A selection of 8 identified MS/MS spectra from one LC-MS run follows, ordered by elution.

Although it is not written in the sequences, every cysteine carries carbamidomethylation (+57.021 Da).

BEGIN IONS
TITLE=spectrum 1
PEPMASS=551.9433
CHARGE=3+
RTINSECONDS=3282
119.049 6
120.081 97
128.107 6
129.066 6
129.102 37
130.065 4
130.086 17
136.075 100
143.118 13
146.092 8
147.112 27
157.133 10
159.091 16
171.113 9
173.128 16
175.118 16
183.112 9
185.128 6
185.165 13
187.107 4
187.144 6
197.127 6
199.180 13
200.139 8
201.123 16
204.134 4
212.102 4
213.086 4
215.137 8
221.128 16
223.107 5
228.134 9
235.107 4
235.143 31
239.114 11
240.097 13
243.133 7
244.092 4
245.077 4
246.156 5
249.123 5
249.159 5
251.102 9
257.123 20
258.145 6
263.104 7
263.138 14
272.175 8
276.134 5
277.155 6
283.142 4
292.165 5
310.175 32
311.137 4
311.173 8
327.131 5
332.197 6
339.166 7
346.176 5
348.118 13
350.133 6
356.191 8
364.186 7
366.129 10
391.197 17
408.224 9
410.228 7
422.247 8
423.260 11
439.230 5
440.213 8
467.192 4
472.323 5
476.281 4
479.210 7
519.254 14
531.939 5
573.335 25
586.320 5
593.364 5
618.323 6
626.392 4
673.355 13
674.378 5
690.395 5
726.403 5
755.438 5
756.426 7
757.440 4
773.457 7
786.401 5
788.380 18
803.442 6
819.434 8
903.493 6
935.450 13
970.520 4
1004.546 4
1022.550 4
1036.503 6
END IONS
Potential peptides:
  YVQQVTFDSYLYK (prob. 0.99)
PTMs: none
Precursor mass error: -0.3 ppm
Matched intensity: 48%
Species: Phaeodactylum tricornutum
Interpreted peaks: 120.081 [imm(F)], 129.102 [y1-H2O], 130.086 [y1-NH3], 136.075 [imm(Y)], 147.112 [y1], 235.143 [a2], 263.138 [b2], 292.165 [y2-H2O], 310.175 [y2], 346.176 [int SYL-H2O], 348.118 [int DSY-H2O], 350.133 [int FDS], 356.191 [int VQQ], 364.186 [int SYL], 366.129 [int DSY], 391.197 [b3], 423.260 [y3], 479.210 [int DSYL], 519.254 [b4], 586.320 [y4], 618.323 [b5], 673.355 [y5], 788.380 [y6], 935.450 [y7], 1036.503 [y8]

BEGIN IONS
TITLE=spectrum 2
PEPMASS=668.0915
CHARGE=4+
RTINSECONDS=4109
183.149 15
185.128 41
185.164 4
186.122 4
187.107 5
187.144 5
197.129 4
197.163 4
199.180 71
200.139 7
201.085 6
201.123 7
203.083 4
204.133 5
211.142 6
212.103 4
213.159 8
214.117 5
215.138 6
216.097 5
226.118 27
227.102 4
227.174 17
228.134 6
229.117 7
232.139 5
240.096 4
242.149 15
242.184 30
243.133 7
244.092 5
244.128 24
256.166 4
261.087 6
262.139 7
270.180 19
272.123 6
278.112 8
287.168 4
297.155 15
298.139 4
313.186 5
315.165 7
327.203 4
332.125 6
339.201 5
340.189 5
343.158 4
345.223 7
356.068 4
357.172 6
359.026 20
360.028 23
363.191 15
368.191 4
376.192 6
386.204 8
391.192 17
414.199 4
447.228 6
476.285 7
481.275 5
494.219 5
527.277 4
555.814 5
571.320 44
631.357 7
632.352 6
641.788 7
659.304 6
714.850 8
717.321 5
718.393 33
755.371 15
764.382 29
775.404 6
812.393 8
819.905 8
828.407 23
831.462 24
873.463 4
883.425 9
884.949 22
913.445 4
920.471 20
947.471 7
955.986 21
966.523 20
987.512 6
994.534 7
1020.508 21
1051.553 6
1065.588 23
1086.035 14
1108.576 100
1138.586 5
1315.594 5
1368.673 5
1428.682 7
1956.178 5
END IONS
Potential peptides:
  IAATAAMEAALQVIGNRDIEHMTDK (prob. 0.99)
PTMs: none
Precursor mass error: +2.1 ppm
Matched intensity: 31%
Species: Phaeodactylum tricornutum
Interpreted peaks: 185.128 [b2], 244.128 [y2-H2O], 256.166 [b3], 262.139 [y2], 270.180 [int VIG], 272.123 [int EAA], 313.186 [int ALQ], 315.165 [int AATA], 332.125 [int AME], 339.201 [b4-H2O], 363.191 [y3], 481.275 [b6-H2O], 494.219 [y4], 714.850 [y12^2], 755.371 [y13-H2O^2], 764.382 [y13^2], 812.393 [b9-H2O], 819.905 [y14-NH3^2], 828.407 [y14^2], 883.425 [b10-H2O], 884.949 [y15^2], 920.471 [y16^2], 947.471 [y17-NH3^2], 955.986 [y17^2], 1020.508 [y18^2], 1086.035 [y19^2], 1315.594 [y11], 1428.682 [y12]
Probably mixed in: LIGGYLFPEIGR/2 at m/z 667.88, with 227.174 [b2], 232.139 [y2], 345.223 [y3], 571.320 [y5], 994.534 [y8], 1051.553 [y9], 1108.576 [y10]

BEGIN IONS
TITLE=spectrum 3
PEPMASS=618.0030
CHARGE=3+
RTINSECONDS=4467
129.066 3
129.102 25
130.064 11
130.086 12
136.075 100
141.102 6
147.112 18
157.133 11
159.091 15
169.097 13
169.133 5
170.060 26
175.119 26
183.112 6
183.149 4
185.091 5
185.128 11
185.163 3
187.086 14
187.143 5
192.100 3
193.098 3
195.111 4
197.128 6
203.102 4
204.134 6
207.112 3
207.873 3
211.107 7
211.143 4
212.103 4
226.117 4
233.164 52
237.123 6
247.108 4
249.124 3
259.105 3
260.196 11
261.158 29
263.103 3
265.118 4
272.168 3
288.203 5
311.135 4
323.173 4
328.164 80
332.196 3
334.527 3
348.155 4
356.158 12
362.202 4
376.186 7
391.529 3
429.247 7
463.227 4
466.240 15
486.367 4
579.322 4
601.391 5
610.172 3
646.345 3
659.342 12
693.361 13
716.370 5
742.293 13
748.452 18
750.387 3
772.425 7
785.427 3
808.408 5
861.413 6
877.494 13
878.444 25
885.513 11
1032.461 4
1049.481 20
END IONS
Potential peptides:
  FLAPPQGTYEFDLLIK (prob. 0.99)
PTMs: none
Precursor mass error: +2.9 ppm
Matched intensity: 40%
Species: Phaeodactylum tricornutum
Interpreted peaks: 129.102 [y1-H2O], 130.086 [y1-NH3], 136.075 [imm(Y)], 147.112 [y1], 187.143 [y3^2], 233.164 [a2], 260.196 [y2], 261.158 [b2], 323.173 [int PPQ], 332.196 [b3], 376.186 [int FDL], 429.247 [b4], 486.367 [y4], 601.391 [y5], 693.361 [b7-H2O], 748.452 [y6], 877.494 [y7]

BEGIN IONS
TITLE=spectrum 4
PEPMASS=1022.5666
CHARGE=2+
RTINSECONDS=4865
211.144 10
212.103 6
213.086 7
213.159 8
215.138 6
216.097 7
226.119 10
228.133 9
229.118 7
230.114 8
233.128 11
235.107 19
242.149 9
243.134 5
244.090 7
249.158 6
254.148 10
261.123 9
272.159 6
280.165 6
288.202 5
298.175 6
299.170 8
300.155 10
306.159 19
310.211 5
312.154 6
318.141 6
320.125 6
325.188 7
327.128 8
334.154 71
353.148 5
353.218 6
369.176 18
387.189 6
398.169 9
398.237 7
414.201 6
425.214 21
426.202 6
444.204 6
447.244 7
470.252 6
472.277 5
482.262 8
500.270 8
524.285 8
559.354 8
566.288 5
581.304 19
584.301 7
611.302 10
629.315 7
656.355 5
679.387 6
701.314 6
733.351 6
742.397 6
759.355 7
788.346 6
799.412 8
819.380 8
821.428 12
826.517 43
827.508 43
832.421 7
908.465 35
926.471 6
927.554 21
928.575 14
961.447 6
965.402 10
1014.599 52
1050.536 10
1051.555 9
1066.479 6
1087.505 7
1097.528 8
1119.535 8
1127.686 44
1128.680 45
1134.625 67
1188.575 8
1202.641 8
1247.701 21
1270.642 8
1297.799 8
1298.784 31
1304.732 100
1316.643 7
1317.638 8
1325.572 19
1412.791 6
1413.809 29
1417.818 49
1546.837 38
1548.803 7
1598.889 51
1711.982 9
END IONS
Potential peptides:
  FWIGQDGLLSTPAVSAIIR (prob. 0.99)
PTMs: none
Precursor mass error: +1.6 ppm
Matched intensity: 23%
Species: Phaeodactylum tricornutum
Interpreted peaks: 288.202 [y2], 306.159 [a2], 334.154 [b2], 447.244 [b3], 559.354 [y5], 826.517 [y8], 927.554 [y9], 1014.599 [y10], 1127.686 [y11], 1128.680 [y11+i], 1297.799 [y13], 1412.791 [y14]

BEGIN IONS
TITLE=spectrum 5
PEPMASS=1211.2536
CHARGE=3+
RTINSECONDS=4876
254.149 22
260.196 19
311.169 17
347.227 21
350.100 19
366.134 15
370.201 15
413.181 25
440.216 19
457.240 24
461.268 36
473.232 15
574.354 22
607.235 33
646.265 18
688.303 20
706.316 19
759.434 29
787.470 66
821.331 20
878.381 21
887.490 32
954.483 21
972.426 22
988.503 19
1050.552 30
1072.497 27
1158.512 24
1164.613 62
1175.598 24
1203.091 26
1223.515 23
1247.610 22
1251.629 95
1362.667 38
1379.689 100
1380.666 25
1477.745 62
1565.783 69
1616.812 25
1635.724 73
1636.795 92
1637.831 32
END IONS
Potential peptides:
  GVM[+15.9949]SDTVDSSVASSSSVQAAIASVQSNYQNALNSIK (prob. 0.90)
PTMs: oxidation on M3
Precursor mass error: +1.9 ppm
Matched intensity: 37%
Species: Phaeodactylum tricornutum
Interpreted peaks: 260.196 [y2], 347.227 [y3], 350.100 [int M[+15.9949]SD], 461.268 [y4], 574.354 [y5], 607.235 [b6], 759.434 [y7], 821.331 [b8], 887.490 [y8], 1050.552 [y9], 1251.629 [y11], 1379.689 [y12], 1565.783 [y14]

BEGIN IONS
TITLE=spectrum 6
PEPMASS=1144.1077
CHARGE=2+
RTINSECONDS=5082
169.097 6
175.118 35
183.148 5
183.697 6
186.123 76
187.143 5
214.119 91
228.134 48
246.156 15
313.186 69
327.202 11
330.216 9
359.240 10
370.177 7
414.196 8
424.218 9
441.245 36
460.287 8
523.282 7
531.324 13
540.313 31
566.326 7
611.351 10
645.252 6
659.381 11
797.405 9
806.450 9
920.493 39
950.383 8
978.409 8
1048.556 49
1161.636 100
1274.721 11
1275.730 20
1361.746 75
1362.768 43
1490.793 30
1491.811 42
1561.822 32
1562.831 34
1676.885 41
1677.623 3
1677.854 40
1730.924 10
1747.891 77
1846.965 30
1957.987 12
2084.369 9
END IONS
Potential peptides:
  NVVQVADAESILQNFQATLAR (prob. 0.99)
PTMs: none
Precursor mass error: +1.8 ppm
Matched intensity: 78%
Species: Phaeodactylum tricornutum
Interpreted peaks: 175.118 [y1], 186.123 [a2], 214.119 [b2], 228.134 [int VQ], 246.156 [y2], 313.186 [b3], 327.202 [int VVQ], 359.240 [y3], 414.196 [int QVAD], 424.218 [b4-NH3], 441.245 [b4], 460.287 [y4], 523.282 [b5-NH3], 531.324 [y5], 540.313 [b5], 611.351 [b6], 659.381 [y6], 806.450 [y7], 920.493 [y8], 1048.556 [y9], 1161.636 [y10], 1274.721 [y11], 1361.746 [y12], 1490.793 [y13], 1561.822 [y14], 1562.831 [y14+i], 1747.891 [y16], 1846.965 [y17], 1957.987 [y18-NH3]

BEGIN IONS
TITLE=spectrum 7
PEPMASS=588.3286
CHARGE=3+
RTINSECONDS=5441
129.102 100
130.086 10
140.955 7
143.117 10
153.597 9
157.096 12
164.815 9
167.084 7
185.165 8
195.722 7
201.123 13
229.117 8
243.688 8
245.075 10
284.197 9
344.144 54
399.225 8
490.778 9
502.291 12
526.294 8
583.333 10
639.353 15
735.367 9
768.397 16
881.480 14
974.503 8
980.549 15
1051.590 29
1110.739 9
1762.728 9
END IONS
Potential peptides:
  GVVEDVIAVLEHAANVK (prob. 0.90)
PTMs: none
Precursor mass error: +0.8 ppm
Matched intensity: 76%
Species: Phaeodactylum tricornutum
Interpreted peaks: 129.102 [a2], 130.086 [y1-NH3], 157.096 [b2], 201.123 [int VE-CO], 229.117 [int VE], 245.075 [int ED], 284.197 [int VIA], 344.144 [int VED], 399.225 [int DVIA], 490.778 [y9^2], 502.291 [y5], 526.294 [y10^2], 639.353 [y6], 768.397 [y7], 881.480 [y8], 980.549 [y9], 1051.590 [y10]

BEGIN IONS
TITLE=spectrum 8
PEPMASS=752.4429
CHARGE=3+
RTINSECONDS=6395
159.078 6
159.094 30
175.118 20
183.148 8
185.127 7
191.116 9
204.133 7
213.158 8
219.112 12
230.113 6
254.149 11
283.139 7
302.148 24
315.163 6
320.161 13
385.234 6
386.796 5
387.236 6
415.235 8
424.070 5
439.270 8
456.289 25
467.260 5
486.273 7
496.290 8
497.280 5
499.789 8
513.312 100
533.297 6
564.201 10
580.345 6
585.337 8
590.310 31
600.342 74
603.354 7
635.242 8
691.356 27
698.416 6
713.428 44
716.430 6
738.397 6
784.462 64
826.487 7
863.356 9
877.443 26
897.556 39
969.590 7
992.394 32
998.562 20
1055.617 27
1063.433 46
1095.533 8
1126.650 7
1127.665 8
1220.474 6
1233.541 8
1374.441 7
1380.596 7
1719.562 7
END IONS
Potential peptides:
  FATLVALGATAIASALALSGPLAR (prob. 0.99)
PTMs: none
Precursor mass error: +0.9 ppm
Matched intensity: 59%
Species: Phaeodactylum tricornutum
Interpreted peaks: 175.118 [y1], 185.127 [int AL], 191.116 [a2], 213.158 [int LV], 219.112 [b2], 230.113 [int GAT], 302.148 [b3-H2O], 320.161 [b3], 415.235 [b4-H2O], 439.270 [y4-NH3], 456.289 [y4], 496.290 [y5-NH3], 513.312 [y5], 585.337 [b6-H2O], 600.342 [y6], 603.354 [b6], 698.416 [b7-H2O], 713.428 [y7], 716.430 [b7], 784.462 [y8], 826.487 [b9-H2O], 897.556 [y9], 998.562 [b11-H2O], 1055.617 [y11], 1126.650 [y12]

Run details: Taxon: Phaeodactylum tricornutum. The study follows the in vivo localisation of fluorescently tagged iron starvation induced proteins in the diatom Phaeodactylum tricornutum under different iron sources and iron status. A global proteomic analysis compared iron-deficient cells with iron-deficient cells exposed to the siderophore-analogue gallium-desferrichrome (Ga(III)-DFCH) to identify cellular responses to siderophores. The digest was prepared with trypsin. Acquisition was done on Q Exactive Plus.